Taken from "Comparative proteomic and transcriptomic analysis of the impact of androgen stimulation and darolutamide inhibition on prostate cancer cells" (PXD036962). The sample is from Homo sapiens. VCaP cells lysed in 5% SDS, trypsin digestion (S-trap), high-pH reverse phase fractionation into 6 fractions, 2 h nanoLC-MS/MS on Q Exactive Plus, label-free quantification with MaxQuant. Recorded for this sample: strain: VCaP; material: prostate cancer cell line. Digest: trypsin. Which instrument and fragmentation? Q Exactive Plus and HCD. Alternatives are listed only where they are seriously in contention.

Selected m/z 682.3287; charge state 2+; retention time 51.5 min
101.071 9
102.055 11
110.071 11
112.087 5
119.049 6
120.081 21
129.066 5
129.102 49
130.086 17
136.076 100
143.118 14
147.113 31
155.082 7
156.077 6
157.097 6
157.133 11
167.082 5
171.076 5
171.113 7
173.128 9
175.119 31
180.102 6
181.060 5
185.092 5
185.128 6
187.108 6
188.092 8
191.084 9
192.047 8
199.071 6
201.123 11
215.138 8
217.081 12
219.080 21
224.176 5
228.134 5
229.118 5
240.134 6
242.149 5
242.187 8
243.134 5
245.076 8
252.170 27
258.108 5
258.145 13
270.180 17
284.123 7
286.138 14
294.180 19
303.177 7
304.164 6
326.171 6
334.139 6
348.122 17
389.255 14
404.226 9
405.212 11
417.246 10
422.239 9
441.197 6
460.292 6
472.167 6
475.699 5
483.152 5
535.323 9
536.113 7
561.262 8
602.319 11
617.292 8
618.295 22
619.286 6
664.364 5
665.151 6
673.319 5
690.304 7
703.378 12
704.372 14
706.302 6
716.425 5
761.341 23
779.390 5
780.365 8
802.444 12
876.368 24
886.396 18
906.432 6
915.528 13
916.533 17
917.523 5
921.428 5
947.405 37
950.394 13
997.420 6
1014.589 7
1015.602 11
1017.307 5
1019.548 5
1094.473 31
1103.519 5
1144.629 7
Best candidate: K[+27.9949]LFADAEEEQR [0.30] or [+27.9949]-KLFADAEEEQR [0.20]
These differ only in where the modification sits.
Assigned peaks, assuming the first: 101.071 -> imm(Q), 102.055 -> imm(E), 112.087 -> imm(R-NH3), 120.081 -> imm(F), 129.102 -> a1, 175.119 -> y1, 242.187 -> a2, 252.170 -> b2-H2O, 258.108 -> internal-ADA, 270.180 -> b2, 303.177 -> y2, 334.139 -> internal-FAD, 389.255 -> a3, 417.246 -> b3, 561.262 -> y4, 673.319 -> precursor-H2O^2, 690.304 -> y5, 761.341 -> y6, 876.368 -> y7, 947.405 -> y8, 1094.473 -> y9